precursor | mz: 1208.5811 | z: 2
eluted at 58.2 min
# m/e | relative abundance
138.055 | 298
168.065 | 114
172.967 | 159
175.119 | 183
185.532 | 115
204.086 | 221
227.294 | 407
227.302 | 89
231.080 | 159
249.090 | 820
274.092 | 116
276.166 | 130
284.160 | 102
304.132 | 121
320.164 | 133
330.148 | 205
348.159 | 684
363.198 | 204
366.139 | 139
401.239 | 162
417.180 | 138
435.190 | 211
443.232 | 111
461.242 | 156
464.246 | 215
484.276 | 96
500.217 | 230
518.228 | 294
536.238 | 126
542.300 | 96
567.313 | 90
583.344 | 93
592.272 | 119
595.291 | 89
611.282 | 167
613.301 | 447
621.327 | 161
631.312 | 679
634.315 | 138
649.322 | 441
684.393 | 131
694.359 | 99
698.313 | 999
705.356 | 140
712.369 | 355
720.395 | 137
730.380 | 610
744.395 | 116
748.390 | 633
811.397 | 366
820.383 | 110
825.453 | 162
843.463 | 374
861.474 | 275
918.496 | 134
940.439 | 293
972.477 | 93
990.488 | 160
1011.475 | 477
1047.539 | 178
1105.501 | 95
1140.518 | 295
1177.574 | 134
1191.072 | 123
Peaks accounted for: y1 175.12, y2 276.17, y3 363.20, y4 464.25, y5 611.28, y6 698.31, y7 811.40, y8 940.44, y9 1011.48, y10 1140.52, b2 249.09, b3 348.16, b4 435.19, b5 536.24, b6 649.32, b7 748.39, b8 861.47, b9 918.50, b10 1047.54, y6-CH4SO 634.32, y11-CH4SO 1177.57, b2-H2O 231.08, b3-CH4SO 284.16, b3-H2O 330.15, b4-H2O 417.18, b5-H2O 518.23, b6-H2O 631.31, b7-CH4SO 684.39, b7-H2O 730.38, b8-H2O 843.46, a3 320.16, a6 621.33, a7 720.40, internal-VSTL 401.24
Peptide: M[Oxidation]TVSTLVLGEGATEAEISM[Oxidation]TSTR, probability 99%
Modified residues: oxidation on M1 and oxidation on M19
Elemental formula: C98H170N26O40S2
Intensity explained: 69%
Backbone bonds with an ion: 19 of 22
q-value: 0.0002
Organism: Homo sapiens
Stretches of unproven order: M1-T2, G11-T13

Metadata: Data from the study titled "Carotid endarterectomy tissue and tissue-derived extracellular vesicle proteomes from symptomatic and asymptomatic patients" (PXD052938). The sample material stems from Homo sapiens. The protease here was trypsin. The peptide ions were fragmented by HCD; the mass spectrometer was Orbitrap Exploris 480.